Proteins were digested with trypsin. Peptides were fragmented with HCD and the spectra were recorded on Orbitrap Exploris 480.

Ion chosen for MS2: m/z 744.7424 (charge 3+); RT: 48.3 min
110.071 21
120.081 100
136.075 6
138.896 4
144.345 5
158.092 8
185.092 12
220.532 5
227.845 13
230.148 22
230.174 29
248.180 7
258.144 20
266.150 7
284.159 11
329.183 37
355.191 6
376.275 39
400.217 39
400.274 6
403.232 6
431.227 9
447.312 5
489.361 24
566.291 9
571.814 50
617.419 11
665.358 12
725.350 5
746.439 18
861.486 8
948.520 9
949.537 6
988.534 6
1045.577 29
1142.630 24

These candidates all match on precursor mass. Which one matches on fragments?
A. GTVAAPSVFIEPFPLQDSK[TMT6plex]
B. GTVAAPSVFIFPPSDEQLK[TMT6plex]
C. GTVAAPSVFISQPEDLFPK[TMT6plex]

B
For the b and y ions, the match counts are 4 for A, 11 for B and 4 for C.

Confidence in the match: 0.99
Peak identities: F immonium 120.081, PS internal 185.092, a3 230.148, b3 258.144, PSV-H2O internal 266.150, PSV internal 284.159, b4 329.183, y1 376.275, b5 400.217, PSVF internal 431.227, y2 489.361, b7-H2O 566.291, y8++ 571.814, y3 617.419, b8-H2O 665.358, y5 861.486, y6 948.520, y7 1045.577, y8 1142.630